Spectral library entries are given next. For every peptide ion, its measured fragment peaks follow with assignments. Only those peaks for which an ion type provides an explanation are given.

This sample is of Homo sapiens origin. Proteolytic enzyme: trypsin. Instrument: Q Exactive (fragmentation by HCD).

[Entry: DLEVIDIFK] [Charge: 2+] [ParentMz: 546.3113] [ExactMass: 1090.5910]
m/z,Intensity,Annotation
84.046,74,immonium E-H2O
86.097,862,immonium L/I
102.055,85,immonium E
120.082,169,immonium F
129.104,107,y1-H2O
147.114,101,y1
201.126,999,a2
229.123,362,b2
294.183,111,y2
328.189,90,internal-VID
358.165,74,b3
407.265,74,y3
457.232,117,b4
635.376,110,y5
734.451,159,y6
863.502,150,y7
//
Probability correct: 99%

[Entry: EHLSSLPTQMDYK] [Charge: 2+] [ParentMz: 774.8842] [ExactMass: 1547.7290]
m/z,Intensity,Annotation
110.073,304,immonium H
129.104,653,y1-H2O
130.088,308,y1-NH3
136.077,332,immonium Y
147.115,620,y1
201.128,119,internal-LS
249.101,674,b2-H2O
267.112,999,b2
310.180,265,y2
362.186,166,b3-H2O
380.199,469,b3
425.209,99,y3
449.222,118,b4-H2O
536.252,142,b5-H2O
556.253,112,y4
649.339,167,b6-H2O
710.365,104,y12++
765.887,201,p-H2O++
766.371,145,p-NH3++
882.414,838,y7
995.490,175,y8
1082.542,193,y9
1169.564,617,y10
1282.645,428,y11
//
Probability correct: 99%

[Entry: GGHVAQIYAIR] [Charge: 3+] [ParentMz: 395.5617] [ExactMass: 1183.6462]
m/z,Intensity,Annotation
84.045,212,immonium Q-NH3
86.097,999,immonium L/I
101.072,67,immonium Q
110.072,83,immonium H
136.077,515,immonium Y
157.135,59,internal-AI-CO
158.094,36,y1-NH3
175.121,237,y1
185.129,26,internal-AI
207.115,28,internal-YA-CO
235.112,41,internal-YA
252.109,105,b3
261.658,43,y4++
267.130,31,b6-NH3++
271.180,52,y2-NH3
288.207,115,y2
318.195,20,y5++
323.188,26,a4
351.181,107,b4
359.245,364,y3
422.219,107,b5
505.280,24,y4-NH3
522.308,480,y4
550.277,222,b6
635.390,84,y5
646.337,20,b7-NH3
663.359,61,b7
//
Probability correct: 99%